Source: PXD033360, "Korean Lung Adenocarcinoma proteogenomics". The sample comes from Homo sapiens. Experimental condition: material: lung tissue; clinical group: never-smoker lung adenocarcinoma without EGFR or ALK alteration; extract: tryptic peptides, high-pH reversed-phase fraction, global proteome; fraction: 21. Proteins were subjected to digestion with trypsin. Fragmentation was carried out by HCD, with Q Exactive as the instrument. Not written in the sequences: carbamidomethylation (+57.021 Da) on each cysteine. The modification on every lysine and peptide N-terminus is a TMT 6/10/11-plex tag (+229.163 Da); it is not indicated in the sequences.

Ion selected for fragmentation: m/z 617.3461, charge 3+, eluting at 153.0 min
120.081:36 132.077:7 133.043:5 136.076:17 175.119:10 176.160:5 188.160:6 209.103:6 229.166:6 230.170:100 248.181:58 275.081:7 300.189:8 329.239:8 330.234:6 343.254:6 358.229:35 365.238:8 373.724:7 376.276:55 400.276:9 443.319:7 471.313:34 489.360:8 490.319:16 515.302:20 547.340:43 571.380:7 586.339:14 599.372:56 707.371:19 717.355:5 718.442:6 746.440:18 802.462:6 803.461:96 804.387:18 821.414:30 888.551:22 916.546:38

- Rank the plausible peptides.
  QIQFGLINCGNK - 90%

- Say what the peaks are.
  376.28  y1
490.32  y2
547.34  y3
707.37  y4
821.41  y5
358.23  b1
471.31  b2
599.37  b3
746.44  b4
803.46  b5
916.55  b6
804.39  y5-NH3
330.23  a1
443.32  a2
571.38  a3
718.44  a4
888.55  a6
275.08  internal-NC
120.08  imm. F
133.04  imm. C(cam)
230.17  whole tag